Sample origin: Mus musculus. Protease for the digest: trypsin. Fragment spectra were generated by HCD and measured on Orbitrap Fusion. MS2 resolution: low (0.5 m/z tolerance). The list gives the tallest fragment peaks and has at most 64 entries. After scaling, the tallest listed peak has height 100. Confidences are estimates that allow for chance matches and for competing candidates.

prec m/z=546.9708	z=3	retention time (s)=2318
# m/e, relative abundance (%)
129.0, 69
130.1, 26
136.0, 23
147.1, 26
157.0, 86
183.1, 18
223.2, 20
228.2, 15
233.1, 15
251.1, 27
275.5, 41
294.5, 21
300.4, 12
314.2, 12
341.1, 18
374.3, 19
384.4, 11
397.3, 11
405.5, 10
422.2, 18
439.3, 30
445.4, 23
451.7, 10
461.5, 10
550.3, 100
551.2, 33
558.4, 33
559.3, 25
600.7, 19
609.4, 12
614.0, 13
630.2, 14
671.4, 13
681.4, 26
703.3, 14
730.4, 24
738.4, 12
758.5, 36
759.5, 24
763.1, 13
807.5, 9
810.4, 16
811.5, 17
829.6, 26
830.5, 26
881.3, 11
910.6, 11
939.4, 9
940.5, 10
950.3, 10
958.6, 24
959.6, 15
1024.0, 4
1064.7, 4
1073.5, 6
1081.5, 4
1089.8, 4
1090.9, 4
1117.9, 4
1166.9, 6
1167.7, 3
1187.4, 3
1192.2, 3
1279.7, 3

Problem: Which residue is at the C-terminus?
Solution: Lysine, symbol K.

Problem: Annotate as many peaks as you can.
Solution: [(147.1, "y1 +K"), (374.3, "y3 +VK"), (445.4, "y4 +A"), (558.4, "y5 +L"), (671.4, "y6 +L"), (758.5, "y7 +S"), (829.6, "y8 +A"), (958.6, "y9 +E"), (1089.8, "y10 +M"), (609.4, "y11^2+ +Q"), (251.1, "b2 +HL"), (422.2, "b4 +GN"), (550.3, "b5 +Q"), (681.4, "b6 +M"), (341.1, "b6^2+"), (810.4, "b7 +E"), (881.3, "b8 +A"), (1081.5, "b10 +SL"), (129.0, "y1-H2O"), (233.1, "b2-H2O"), (223.2, "a2 or y4^2+"), (275.5, "b5^2+ or y2"), (551.2, "b5 isotope"), (959.6, "y9 isotope"), (1090.9, "y10 isotope")]

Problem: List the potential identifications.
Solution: HLGNQMEASLLAVKK
Confidence in the match: very strong, 99%

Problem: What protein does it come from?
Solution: FYVE and coiled-coil domain-containing protein 1 (Fyco1, Q8VDC1), residues 636 to 650.

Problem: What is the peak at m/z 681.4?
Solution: The peak at m/z 681.4 is assigned to b6, which represents the first 6 residues (HLGNQM), charge 1+.

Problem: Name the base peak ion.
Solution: mz=550.3; ion=b5; description=the first 5 residues (HLGNQ), charge 1+